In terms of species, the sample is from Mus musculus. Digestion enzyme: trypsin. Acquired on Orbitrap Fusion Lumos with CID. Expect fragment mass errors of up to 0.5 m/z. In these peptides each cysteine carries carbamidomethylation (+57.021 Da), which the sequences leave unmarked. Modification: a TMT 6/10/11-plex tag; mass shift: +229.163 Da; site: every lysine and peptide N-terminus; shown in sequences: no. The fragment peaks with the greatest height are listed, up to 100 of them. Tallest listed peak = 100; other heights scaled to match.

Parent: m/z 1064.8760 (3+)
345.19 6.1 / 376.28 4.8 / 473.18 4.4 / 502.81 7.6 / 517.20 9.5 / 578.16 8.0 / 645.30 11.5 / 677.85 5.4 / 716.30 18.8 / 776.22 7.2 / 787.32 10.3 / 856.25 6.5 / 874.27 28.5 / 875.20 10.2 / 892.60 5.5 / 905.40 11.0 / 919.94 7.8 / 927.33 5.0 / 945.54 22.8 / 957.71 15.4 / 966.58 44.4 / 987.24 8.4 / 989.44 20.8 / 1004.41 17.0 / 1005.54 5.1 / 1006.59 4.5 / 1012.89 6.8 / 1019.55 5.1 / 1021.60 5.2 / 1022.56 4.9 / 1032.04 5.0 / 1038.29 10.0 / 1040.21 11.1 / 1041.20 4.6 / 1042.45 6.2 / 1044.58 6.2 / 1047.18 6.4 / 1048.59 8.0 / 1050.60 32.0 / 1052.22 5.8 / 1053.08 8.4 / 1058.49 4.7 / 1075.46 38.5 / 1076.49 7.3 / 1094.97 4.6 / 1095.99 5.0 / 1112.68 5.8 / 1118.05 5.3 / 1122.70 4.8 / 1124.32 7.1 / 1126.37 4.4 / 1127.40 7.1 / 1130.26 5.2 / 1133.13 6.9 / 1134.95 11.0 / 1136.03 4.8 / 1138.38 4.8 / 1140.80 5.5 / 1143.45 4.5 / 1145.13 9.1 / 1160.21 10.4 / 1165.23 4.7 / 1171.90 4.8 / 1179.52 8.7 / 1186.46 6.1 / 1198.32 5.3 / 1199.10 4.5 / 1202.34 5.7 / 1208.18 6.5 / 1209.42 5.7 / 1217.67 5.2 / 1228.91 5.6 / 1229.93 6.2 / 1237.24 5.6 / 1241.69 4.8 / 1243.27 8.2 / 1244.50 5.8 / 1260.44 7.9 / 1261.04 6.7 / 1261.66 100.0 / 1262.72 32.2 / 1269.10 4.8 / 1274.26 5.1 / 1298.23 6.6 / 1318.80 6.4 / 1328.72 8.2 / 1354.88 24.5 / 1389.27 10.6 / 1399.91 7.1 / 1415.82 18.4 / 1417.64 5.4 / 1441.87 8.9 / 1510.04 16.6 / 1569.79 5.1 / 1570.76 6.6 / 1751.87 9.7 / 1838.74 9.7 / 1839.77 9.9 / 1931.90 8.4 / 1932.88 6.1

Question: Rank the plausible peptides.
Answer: AGFEAAEVAWPYTESPQALASAAQTAGLR
Probability correct: 99%
Other candidates: -

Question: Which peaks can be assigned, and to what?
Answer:
y3	345.19
y10++	473.18
y5	517.20
y6	645.30
y14++	677.85
y7	716.30
b6	776.22
y8	787.32
y9	874.27
y9 isotope	875.20
b7	905.40
b15++	919.94
y10	945.54
y19-H2O++	957.71
y19++	966.58
b8	1004.41
b8 isotope	1005.54
y20-H2O++	1050.60
y11	1058.49
b9	1075.46
b9 isotope	1076.49
y21++	1094.97
b20++	1160.21
b10	1261.66
b10 isotope	1262.72
y14	1354.88
b25++	1389.27
b26-H2O++	1415.82
y15	1441.87
b28++	1510.04
y16	1570.76
b14	1751.87
b15	1838.74
b15 isotope	1839.77
y19	1931.90
y19 isotope	1932.88

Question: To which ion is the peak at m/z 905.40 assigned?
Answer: m/z 905.40 = b7; the first 7 residues (AGFEAAE), charge 1+.

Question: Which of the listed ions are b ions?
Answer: b6, b7, b8, b9, b10, b14, b15, b20, b25 and b28.